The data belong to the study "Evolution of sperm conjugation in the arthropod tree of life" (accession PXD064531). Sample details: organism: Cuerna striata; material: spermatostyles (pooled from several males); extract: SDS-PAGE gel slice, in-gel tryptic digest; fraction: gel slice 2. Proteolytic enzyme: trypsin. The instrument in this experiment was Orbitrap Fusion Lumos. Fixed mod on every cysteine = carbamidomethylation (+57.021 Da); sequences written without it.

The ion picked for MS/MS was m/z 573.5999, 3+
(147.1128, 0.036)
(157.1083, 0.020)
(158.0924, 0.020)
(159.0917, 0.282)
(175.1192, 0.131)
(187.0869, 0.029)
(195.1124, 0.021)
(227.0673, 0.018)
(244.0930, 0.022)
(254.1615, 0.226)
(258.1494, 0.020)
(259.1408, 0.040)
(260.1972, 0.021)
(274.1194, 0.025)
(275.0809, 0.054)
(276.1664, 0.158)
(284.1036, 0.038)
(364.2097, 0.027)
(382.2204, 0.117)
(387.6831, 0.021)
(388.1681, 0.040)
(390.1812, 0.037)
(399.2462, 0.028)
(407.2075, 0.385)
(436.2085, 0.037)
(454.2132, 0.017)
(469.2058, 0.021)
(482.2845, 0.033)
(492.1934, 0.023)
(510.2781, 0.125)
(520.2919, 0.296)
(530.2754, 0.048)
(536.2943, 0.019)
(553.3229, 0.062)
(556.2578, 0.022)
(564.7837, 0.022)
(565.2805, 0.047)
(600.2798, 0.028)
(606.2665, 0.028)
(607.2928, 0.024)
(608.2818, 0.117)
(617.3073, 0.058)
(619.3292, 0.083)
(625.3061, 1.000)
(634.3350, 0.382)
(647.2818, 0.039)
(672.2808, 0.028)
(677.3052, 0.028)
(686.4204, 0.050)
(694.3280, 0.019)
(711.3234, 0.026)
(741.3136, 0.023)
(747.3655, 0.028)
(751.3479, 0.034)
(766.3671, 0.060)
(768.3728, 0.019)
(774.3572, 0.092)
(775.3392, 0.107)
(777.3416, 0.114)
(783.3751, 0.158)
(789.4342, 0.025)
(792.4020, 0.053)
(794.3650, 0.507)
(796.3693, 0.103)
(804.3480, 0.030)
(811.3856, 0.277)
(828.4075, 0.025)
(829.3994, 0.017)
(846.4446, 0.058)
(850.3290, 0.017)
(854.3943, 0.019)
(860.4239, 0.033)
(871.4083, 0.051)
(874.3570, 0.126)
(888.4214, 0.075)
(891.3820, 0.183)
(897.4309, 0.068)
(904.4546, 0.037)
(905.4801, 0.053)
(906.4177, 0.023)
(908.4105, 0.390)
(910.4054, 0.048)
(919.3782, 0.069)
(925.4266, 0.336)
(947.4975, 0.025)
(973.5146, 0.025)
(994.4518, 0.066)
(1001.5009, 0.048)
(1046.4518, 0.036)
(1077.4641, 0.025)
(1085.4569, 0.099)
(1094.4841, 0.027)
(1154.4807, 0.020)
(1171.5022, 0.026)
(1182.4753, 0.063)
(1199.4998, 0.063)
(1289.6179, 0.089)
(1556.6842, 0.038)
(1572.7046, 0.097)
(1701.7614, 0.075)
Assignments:
| m/z | ion |
|---|---|
| 175.1192 | y1 +R |
| 276.1664 | y2 +T |
| 407.2075 | y3 +M |
| 520.2919 | y4 +L |
| 634.3350 | y5 +N |
| 794.3650 | y6 +C |
| 908.4105 | y7 +N |
| 1094.4841 | y8 +W |
| 254.1615 | b2 +RP |
| 382.2204 | b3 +Q |
| 510.2781 | b4 +Q |
| 625.3061 | b5 +D |
| 811.3856 | b6 +W |
| 925.4266 | b7 +N |
| 1085.4569 | b8 +C |
| 1199.4998 | b9 +N |
| 157.1083 | y1-H2O |
| 158.0924 | y1-NH3 |
| 259.1408 | y2-NH3 |
| 390.1812 | y3-NH3 |
| 617.3073 | y5-NH3 |
| 777.3416 | y6-NH3 |
| 891.3820 | y7-NH3 |
| 1077.4641 | y8-NH3 |
| 364.2097 | b3-H2O |
| 607.2928 | b5-H2O |
| 608.2818 | b5-NH3 |
| 454.2132 | b7-H2O^2 |
| 1182.4753 | b9-NH3 |
| 482.2845 | a4 |
| 897.4309 | a7 |
| 1171.5022 | a9 |
| 244.0930 | internal QD |
| 275.0809 | internal NC |
| 388.1681 | internal CNL |
| 469.2058 | internal PQQD |
| 159.0917 | W immonium |
Proposed sequence: RPQQDWNCNLMTR 99%
Elemental formula: C70H111N25O22S2 | Calculated monoisotopic mass: 1717.7777 Da | Matched intensity: 68% | Cleavages seen: 11 of 12